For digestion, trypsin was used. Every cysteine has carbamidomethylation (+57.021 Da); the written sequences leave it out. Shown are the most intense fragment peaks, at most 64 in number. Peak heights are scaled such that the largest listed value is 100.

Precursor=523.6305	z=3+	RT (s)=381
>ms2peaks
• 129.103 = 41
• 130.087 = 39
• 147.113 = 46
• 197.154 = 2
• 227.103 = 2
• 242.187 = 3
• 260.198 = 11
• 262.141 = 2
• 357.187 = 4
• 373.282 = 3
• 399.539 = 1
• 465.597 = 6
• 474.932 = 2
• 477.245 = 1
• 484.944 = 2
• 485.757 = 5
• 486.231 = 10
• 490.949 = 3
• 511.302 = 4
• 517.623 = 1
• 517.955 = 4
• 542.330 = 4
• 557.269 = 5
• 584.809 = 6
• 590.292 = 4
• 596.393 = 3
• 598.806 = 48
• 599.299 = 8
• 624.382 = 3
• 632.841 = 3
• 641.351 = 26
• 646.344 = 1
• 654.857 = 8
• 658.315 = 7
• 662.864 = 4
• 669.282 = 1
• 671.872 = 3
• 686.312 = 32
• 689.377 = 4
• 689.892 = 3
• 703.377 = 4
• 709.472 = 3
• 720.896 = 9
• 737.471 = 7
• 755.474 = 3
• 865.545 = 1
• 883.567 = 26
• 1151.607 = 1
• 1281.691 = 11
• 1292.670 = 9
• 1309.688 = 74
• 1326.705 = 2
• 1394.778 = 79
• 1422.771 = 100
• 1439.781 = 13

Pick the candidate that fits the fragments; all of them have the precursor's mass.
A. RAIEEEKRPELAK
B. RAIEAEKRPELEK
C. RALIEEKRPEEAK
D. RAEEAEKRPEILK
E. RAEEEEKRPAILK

Best fit: D
Matched b and y fragment ions: 2 for A, 2 for B, 2 for C, 14 for D and 9 for E.

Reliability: 99%
Peak identities:
mz,ion
1422.771,b12
1394.778,y12-18
1309.688,b11
598.806,b10^2
147.113,y1
129.103,y1-18
130.087,y1-17
686.312,b6
883.567,y7
260.198,y2
1281.691,a11
486.231,b4
1292.670,b11-17
737.471,y6-18
658.315,a6
557.269,b5
485.757,b8^2
357.187,b3
590.292,b10-17^2
517.955,parent-17^3
703.377,b12-17^2
662.864,y11-17^2
511.302,EKRP internal
542.330,y9^2
373.282,y3
242.187,y2-18
755.474,y6
227.103,PE internal
517.623,parent-18^3
477.245,b8-17^2
669.282,b6-17
646.344,b11-18^2